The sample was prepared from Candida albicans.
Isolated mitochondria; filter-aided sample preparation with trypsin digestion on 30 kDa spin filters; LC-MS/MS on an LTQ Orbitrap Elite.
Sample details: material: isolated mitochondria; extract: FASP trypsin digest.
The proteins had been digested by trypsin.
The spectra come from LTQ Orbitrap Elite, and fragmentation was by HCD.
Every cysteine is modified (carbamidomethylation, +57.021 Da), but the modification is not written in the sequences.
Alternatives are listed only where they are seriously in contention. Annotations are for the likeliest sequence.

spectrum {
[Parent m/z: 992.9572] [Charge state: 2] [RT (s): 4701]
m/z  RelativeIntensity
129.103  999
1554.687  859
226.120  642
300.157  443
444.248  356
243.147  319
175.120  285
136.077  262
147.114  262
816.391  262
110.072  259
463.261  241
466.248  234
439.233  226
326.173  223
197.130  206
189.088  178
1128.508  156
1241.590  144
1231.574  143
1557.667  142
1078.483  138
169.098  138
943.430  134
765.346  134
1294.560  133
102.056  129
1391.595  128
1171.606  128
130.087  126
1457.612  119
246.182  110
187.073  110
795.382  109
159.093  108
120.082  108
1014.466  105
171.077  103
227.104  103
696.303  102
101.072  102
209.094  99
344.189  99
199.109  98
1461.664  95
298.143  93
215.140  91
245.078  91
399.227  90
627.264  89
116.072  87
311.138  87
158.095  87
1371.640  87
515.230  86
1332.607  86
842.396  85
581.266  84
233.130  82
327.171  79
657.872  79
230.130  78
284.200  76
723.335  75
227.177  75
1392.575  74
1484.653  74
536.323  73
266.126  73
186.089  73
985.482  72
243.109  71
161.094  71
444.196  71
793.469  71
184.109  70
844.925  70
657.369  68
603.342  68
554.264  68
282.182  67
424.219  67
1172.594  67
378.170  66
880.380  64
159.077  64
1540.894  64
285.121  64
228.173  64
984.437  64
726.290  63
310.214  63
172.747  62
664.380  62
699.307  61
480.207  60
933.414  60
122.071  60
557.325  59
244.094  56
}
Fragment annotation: 175.120 = y1 +R, 439.233 = y3 +TY, 554.264 = y4 +D, 816.391 = y6 +YV, 1078.483 = y8 +FD, 1294.560 = y10 +TD, 1457.612 = y11 +Y, 1554.687 = y12 +P, 189.088 = b2 +ST, 1332.607 = b11, 158.095 = y1-NH3, 171.077 = b2-H2O, 285.121 = b3-H2O, 161.094 = a2, 984.437 = precursor-NH3^2, 378.170 = internal DYV, 120.082 = imm F, 136.077 = imm Y
Proposed peptide: STNKPYTDFDYVDTYR - firm, 99%
PTMs: none
Bonds covered: 10 of 15
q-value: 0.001
Source protein: Glycerol 2-dehydrogenase (NADP(+)) (GCY1, Q5ADT4)
Location: 121-136
Measured neutral mass: 1983.900 Da